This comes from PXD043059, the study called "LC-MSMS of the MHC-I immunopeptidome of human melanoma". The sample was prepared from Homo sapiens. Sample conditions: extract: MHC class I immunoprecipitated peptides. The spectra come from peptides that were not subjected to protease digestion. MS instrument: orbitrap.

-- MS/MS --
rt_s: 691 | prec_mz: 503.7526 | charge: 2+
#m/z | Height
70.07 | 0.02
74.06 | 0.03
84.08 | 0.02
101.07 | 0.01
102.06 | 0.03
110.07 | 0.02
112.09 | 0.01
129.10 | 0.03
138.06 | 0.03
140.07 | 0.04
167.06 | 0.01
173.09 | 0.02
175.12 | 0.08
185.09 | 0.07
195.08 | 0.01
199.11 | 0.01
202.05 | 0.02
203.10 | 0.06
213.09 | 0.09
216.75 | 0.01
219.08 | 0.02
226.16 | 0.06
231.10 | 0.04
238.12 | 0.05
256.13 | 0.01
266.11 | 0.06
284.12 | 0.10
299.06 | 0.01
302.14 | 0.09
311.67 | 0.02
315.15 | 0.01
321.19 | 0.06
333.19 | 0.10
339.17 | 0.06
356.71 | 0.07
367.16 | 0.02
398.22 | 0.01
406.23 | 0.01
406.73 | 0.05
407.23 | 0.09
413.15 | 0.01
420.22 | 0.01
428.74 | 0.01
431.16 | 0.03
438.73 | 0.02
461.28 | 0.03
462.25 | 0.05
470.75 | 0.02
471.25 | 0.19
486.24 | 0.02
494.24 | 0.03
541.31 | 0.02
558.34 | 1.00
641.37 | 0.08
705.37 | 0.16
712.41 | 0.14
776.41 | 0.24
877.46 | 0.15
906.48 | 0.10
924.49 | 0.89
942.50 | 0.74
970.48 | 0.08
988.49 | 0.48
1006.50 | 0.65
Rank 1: ETAM(+15.99)PKGTR
Conf.: confident
Modified residues: oxidation on M4
Calculated monoisotopic mass: 1005.4913 Da
Mass error: -0.7 ppm
Intensity explained: 47%
Protein's organism: Homo sapiens
Order not fixed by the main ion series: G7-T8
Peak labels:
mz,ion
175.12,y1 +R
333.19,y3 +GT
461.28,y4 +K
558.34,y5 +P
705.37,y6 +M(+15.99)
776.41,y7 +A
877.46,y8 +T
231.10,b2 +ET
302.14,b3 +A
541.31,y5-NH3
641.37,y6-CH4SO
712.41,y7-CH4SO
213.09,b2-H2O
284.12,b3-H2O
431.16,b4-H2O
102.06,a1
203.10,a2
1006.50,precursor
70.07,immonium P
74.06,immonium T
84.08,immonium K-NH3
112.09,immonium R-NH3